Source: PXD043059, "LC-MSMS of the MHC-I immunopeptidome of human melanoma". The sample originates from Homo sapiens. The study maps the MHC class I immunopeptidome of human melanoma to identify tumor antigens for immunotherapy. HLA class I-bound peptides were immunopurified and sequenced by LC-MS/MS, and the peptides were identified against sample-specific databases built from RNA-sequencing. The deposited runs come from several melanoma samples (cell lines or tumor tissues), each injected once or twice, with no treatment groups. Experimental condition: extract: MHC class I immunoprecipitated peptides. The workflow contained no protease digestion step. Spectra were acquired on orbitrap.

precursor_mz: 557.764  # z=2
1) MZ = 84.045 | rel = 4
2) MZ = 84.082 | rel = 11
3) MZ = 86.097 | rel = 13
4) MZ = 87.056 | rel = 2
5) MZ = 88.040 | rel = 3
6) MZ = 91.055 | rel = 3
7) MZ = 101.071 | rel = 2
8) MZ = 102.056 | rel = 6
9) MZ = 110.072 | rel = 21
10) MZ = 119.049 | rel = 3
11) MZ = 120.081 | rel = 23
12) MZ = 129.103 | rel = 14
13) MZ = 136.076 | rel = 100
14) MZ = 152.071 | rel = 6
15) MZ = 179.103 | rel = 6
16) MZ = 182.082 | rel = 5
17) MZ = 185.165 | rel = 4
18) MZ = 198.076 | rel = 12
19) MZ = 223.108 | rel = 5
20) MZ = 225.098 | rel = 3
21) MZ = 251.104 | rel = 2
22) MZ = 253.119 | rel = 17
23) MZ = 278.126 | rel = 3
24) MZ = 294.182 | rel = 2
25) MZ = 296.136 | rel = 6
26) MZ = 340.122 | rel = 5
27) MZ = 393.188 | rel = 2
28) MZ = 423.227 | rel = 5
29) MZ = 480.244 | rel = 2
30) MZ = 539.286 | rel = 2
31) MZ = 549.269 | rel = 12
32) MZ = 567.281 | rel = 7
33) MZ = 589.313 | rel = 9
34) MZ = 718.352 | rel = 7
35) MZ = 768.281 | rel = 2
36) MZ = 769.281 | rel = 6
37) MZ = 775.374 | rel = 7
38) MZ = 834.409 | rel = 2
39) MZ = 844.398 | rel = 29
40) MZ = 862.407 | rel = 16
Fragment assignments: 136.076 imm(Y), 844.398 b9-H2O, 110.072 imm(H), 253.119 y2, 862.407 b9, 589.313 b6, 775.374 b8, 718.352 b7, 567.281 internal-PPVEGS, 296.136 b3, 102.056 imm(E), 423.227 internal-PPVE, 223.108 internal-SY-CO, 84.045 imm(E-H2O), 225.098 internal-SH, 278.126 b3-H2O, 480.244 internal-PPVEG, 251.104 internal-SY, 393.188 b4, 294.182 internal-PPV, 834.409 a9
Peptide candidates:
#1 ASHPPVEGSYA, secure
Molecular formula: C49H71N13O17; Calculated monoisotopic mass: 1113.5091 Da; Share of listed intensity explained: 66%; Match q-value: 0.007; Protein match: Staphylococcal nuclease domain-containing protein 1 (SND1, Q7KZF4); Protein positions: 719-729